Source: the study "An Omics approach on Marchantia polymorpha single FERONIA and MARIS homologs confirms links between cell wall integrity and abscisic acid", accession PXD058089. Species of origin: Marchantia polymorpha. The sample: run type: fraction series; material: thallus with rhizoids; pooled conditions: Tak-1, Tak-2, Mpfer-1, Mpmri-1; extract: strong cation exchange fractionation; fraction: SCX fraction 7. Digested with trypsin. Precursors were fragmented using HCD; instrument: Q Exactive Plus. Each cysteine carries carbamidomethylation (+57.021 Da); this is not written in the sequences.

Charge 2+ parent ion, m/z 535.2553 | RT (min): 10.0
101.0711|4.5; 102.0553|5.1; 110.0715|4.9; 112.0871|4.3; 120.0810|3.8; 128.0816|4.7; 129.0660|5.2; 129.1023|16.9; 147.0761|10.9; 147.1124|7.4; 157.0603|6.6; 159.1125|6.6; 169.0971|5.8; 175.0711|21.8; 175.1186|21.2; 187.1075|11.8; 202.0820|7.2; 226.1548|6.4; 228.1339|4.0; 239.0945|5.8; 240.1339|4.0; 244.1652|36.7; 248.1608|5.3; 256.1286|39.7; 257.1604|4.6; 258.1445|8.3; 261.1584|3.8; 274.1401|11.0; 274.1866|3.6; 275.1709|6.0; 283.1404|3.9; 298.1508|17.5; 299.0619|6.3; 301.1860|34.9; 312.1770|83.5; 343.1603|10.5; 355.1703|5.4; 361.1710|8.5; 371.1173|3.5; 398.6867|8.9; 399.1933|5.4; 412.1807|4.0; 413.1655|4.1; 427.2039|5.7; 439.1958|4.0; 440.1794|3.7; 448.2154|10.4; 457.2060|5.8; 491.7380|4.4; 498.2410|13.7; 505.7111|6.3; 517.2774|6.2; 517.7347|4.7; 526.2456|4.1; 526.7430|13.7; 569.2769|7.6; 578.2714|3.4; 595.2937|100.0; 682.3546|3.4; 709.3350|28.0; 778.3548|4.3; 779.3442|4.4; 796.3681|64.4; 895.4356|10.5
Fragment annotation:
175.1186 → y1 +R
312.1770 → y2 +H
427.2039 → y3 +D
498.2410 → y4 +A
595.2937 → y5 +P
298.1508 → y5 2+
709.3350 → y6 +N
355.1703 → y6 2+
796.3681 → y7 +S
398.6867 → y7 2+
895.4356 → y8 +V
491.7380 → y9 2+ +S
175.0711 → b2 +SS
274.1401 → b3 +V
361.1710 → b4 +S
578.2714 → y5-NH3
778.3548 → y7-H2O
779.3442 → y7-NH3
157.0603 → b2-H2O
256.1286 → b3-H2O
343.1603 → b4-H2O
457.2060 → b5-H2O
439.1958 → b9-H2O 2+
147.0761 → a2
526.2456 → prec-H2O 2+
526.7430 → prec-NH3 2+
159.1125 → int. SV-CO
169.0971 → int. PA
187.1075 → int. SV
202.0820 → int. SN
283.1404 → int. NPA
110.0715 → imm. H
112.0871 → imm. R-NH3
Peptide: SSVSNPADHR
Assignment confidence: 99%
Close rivals: none close
Modified residues: none | Formula: C42H68N16O17 | Calculated mass: 1068.4948 Da | Mass error: +1.1 ppm | Matched intensity: 70% | Protein: LysM domain-containing protein (AXG93_4448s1050, A0A176VD03) | Protein positions: 669-678